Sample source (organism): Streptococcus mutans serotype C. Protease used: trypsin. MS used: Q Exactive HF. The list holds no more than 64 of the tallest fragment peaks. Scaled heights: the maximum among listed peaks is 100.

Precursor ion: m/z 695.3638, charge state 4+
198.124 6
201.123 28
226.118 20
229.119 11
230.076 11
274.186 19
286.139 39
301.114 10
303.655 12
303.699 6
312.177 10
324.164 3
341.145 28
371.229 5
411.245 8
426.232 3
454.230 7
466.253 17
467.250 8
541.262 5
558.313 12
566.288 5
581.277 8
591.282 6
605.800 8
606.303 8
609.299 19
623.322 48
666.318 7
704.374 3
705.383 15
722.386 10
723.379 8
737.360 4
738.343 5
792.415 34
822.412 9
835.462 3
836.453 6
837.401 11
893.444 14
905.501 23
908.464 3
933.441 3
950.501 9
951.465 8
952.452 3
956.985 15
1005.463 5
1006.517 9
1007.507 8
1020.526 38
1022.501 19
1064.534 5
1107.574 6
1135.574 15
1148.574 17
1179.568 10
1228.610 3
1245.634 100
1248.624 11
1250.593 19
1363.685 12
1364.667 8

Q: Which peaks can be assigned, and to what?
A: 312.177 (y(2)), 411.245 (y(3)), 558.313 (y(4)), 705.383 (y(5)), 792.415 (y(6)), 905.501 (y(7)), 1020.526 (y(8)), 1148.574 (y(9)), 1245.634 (y(10)), 623.322 (y(10)(2+)), 286.139 (b(3)), 1007.507 (b(10)), 566.288 (y(9)-17(2+)), 1228.610 (y(10)-17), 198.124 (internal-PQ-28), 201.123 (internal-LS), 226.118 (internal-PQ), 229.119 (internal-LD), 230.076 (internal-ND), 301.114 (internal-NDA), 324.164 (internal-VSH), 341.145 (internal-PQD), 454.230 (internal-IPQD), 541.262 (internal-PQDLS)

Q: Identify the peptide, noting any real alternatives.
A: GLDIEGVSHVINDAIPQDLSFFVHR, firm, 99%

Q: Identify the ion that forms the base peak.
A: The ion at m/z 1245.634 is y(10), corresponding to the last 10 residues (PQDLSFFVHR), charge 1+.